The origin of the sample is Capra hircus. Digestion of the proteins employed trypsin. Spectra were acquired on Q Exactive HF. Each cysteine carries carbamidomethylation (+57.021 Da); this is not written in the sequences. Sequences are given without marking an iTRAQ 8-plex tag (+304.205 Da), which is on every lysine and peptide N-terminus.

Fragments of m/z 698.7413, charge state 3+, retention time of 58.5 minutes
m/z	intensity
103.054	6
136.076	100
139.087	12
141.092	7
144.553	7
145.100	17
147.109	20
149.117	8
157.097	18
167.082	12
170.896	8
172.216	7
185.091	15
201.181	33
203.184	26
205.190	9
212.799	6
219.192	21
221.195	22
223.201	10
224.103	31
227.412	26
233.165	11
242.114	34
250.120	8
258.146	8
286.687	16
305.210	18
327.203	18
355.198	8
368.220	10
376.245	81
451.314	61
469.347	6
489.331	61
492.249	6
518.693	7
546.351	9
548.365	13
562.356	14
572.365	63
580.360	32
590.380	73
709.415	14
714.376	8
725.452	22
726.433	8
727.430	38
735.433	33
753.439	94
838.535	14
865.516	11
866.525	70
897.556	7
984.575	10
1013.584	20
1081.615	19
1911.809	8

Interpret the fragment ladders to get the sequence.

Precursor m/z = 698.7413, charge = 3+, neutral mass = 2093.202 Da.

We read the y series from the C-terminus, starting from water plus a proton (19.018):
y1 451.314: +432.296 = K(+304.21)
y2 580.360: +129.046 = E
y3 727.430: +147.070 = F
y(n) 984.575: +257.145 = a gap that fits R + T (order open)
y(n) 1081.615: +97.040 = P
The last y ion falls 1012.59 short of MH+, which corresponds to a stretch of undetermined residues

b ions: N-terminus first, starting mass one proton (1.007):
b1 376.245: +375.238 = A with the terminal +304.21
b2 489.331: +113.086 = L/I
b3 590.380: +101.049 = T
b4 753.439: +163.059 = Y
b5 866.525: +113.086 = L/I
b6 1013.584: +147.059 = F

What the steps support is ALTYLFP(257.145 Da)FEK; they leave the rest open. Leu and Ile weigh the same, so both are written L.

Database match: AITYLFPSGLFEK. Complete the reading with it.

SGL accounts for the 257.145 gap (calc. 257.138).
The whole peptide comes to 2093.202 Da, against 2093.202 measured.

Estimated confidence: very strong, 99%
What each peak is:
136.076  imm Y
753.439  b4
376.245  b1
590.380  b3
866.525  b5
572.365  b3-H2O
451.314  y1
489.331  b2
727.430  y3
242.114  internal PSG
735.433  b4-H2O
580.360  y2
224.103  internal PSG-H2O
725.452  a4
1013.584  b6
1081.615  y7
157.097  internal PS-CO
305.210  cleaved tag
185.091  internal PS
838.535  a5
562.356  y2-H2O
709.415  y3-H2O
167.082  internal PS-H2O
984.575  y6
355.198  internal PSGL
258.146  internal SGL